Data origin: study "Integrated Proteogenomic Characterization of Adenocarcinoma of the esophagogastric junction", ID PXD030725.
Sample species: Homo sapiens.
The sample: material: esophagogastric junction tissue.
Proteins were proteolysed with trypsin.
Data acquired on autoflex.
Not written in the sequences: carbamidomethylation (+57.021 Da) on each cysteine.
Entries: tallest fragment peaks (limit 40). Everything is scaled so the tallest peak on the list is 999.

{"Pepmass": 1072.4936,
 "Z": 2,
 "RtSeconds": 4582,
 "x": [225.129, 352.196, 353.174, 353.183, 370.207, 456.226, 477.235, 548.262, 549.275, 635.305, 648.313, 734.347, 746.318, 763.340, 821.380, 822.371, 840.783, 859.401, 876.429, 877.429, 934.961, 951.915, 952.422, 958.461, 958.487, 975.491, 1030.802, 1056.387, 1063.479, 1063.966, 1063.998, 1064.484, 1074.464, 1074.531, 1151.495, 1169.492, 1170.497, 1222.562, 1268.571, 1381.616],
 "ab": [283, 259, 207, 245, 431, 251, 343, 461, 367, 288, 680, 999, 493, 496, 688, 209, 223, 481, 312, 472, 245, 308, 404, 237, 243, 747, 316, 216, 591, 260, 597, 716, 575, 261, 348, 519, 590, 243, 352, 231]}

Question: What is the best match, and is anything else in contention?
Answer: QLQMFDIVCSTSWANTDK (confidence 99%)

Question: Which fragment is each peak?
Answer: {"352.196": "b3-H2O", "353.183": "b3-NH3", "370.207": "b3", "477.235": "y4", "548.262": "y5", "648.313": "b5", "734.347": "y6", "746.318": "b6-NH3", "763.340": "b6", "821.380": "y7", "822.371": "y14++", "859.401": "b7-NH3", "876.429": "b7", "951.915": "y16++", "952.422": "y16++ iso1", "958.461": "b8-NH3", "975.491": "b8", "1063.479": "prec-H2O++", "1063.966": "prec-NH3++", "1151.495": "y10-H2O", "1169.492": "y10", "1170.497": "y10 iso1", "1222.562": "b10", "1268.571": "y11", "1381.616": "y12"}

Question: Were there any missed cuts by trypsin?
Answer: None.

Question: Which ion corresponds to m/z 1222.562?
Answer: m/z 1222.562 is labelled b10, which refers to the first 10 residues (QLQMFDIVCS), charge 1+.

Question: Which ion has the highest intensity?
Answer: You are looking at y6 at m/z 734.347, which corresponds to the last 6 residues (WANTDK), charge 1+.

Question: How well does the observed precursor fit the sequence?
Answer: The computed m/z is 1072.4930; the error is therefore +0.6 ppm.